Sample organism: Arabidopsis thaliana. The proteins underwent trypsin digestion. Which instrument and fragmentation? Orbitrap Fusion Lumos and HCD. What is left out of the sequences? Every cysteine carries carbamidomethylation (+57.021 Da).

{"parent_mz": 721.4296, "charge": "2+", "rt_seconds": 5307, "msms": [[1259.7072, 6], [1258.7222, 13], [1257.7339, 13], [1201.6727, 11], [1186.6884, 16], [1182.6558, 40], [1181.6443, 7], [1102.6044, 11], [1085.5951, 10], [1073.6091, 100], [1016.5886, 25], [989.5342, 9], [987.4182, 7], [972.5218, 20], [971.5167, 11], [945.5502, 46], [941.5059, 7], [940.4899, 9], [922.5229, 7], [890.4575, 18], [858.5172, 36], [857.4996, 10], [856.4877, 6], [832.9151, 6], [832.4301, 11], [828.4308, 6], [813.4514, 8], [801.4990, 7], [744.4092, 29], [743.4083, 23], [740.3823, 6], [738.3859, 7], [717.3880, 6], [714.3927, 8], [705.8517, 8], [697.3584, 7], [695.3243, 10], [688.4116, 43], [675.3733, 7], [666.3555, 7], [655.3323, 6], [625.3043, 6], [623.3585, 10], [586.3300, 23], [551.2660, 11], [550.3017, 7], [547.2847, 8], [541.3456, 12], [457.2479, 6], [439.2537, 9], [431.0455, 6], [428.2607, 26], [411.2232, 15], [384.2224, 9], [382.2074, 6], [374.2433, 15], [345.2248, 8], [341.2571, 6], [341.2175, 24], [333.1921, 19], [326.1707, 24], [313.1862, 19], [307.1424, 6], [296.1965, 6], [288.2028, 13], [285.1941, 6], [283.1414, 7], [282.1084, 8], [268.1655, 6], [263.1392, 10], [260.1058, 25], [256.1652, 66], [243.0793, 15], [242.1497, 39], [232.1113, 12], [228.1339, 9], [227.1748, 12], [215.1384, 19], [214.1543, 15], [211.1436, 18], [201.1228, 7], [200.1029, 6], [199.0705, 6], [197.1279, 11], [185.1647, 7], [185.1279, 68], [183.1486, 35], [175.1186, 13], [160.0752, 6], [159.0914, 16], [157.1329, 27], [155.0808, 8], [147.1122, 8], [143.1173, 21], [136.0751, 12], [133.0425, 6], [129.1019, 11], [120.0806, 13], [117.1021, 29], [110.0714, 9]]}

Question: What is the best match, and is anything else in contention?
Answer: ALALGASGIFIGRPV
ID confidence: high, 99%

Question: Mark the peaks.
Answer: {"215.1384": "y2 +PV", "428.2607": "y4 +GR", "541.3456": "y5 +I", "688.4116": "y6 +F", "801.4990": "y7 +I", "858.5172": "y8 +G", "945.5502": "y9 +S", "1016.5886": "y10 +A", "1073.6091": "y11 +G", "1186.6884": "y12 +L", "1257.7339": "y13 +A", "185.1279": "b2 +AL", "256.1652": "b3 +A", "197.1279": "y2-H2O", "157.1329": "a2", "242.1497": "internal ALG", "313.1862": "internal ALGA", "374.2433": "internal IFI", "120.0806": "Imm-F"}

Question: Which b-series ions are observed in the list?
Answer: b2 and b3.